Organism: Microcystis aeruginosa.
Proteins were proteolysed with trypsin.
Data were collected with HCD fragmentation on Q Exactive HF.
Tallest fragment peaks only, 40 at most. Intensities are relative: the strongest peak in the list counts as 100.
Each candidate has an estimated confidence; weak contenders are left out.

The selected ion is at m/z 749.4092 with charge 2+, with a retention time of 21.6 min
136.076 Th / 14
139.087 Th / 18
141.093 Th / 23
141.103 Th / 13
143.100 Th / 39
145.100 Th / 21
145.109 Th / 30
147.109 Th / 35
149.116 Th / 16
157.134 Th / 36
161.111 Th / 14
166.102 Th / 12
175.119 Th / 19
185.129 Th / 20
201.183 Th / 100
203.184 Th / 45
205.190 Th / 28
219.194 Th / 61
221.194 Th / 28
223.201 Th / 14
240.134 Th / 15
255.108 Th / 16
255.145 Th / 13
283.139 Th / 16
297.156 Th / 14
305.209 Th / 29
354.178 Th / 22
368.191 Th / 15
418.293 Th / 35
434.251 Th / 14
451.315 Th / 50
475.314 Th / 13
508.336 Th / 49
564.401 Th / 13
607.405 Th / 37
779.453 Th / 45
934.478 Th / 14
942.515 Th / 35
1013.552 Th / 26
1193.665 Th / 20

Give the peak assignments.
- 451.315: y1
- 508.336: y2
- 607.405: y3
- 779.453: y5
- 942.515: y6
- 1013.552: y7
- 185.129: b2
- 368.191: b5-H2O
- 157.134: a2
- 136.076: immonium Y
- 305.209: tag ion

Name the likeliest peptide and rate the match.
ALGGSVAYGDVGK[+304.2054], probability 99%

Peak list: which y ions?
y1, y2, y3, y5, y6 and y7.

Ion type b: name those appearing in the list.
b2.

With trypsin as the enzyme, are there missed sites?
Count: 0.